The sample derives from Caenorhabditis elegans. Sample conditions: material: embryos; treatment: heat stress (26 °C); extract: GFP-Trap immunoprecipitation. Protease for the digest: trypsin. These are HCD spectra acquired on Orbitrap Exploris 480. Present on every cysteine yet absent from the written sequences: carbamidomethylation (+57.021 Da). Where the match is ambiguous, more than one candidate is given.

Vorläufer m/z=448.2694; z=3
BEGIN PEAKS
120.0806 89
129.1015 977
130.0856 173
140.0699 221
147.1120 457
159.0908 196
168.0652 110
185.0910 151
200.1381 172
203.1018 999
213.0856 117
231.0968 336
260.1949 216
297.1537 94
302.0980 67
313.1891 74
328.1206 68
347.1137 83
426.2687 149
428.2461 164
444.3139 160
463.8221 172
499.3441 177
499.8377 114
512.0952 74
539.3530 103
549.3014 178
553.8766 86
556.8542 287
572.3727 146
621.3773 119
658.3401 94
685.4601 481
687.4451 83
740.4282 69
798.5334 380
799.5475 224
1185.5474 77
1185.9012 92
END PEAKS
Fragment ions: 147.1120: y1 +K; 260.1949: y2 +L; 444.3139: y4 +AL; 572.3727: y5 +Q; 685.4601: y6 +L; 798.5334: y7 +I; 463.8221: y8 2+ +K; 499.3441: y9 2+ +A; 556.8542: y10 2+ +D; 621.3773: y11 2+ +E; 231.0968: b2 +TE; 658.3401: b6; 129.1015: y1-H2O; 130.0856: y1-NH3; 213.0856: b2-H2O; 203.1018: a2; 200.1381: int. AK; 426.2687: int. ILQA; 428.2461: int. DAKI
Call: TEDAKILQALLK, probability 0.99
Mods: none; Formula: C60H107N15O19; Theoretical neutral mass: 1341.7868 Da; Error: -0.3 ppm; Cleavages seen: 10 of 11; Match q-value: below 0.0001; Source protein: Guanyl-specific ribonuclease pgl-1 (pgl-1, Q9TZQ3); Observed mass: 1341.786 Da